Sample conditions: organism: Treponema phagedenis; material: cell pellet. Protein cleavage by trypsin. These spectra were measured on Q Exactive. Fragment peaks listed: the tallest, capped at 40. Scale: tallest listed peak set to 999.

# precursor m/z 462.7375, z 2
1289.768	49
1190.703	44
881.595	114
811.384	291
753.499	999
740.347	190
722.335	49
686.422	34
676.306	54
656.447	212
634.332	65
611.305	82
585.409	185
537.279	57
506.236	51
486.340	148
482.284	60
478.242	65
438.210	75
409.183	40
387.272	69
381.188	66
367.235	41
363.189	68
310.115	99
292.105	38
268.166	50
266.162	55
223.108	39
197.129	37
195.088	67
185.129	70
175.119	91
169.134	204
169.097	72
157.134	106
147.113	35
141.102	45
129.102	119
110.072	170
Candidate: IAEFTSEK (very high)
Theoretical neutral mass: 923.4600 Da
Error: +0.5 ppm
Explained intensity: 23%
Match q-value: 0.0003
Residues whose order the peaks leave open: F4-T5, S6-E7
What each peak is: {"y1-18": 129.10, "y1": 147.11, "a2": 157.13, "b2": 185.13, "y3": 363.19, "y5": 611.31, "y6-18": 722.34, "y6": 740.35, "y7": 811.38}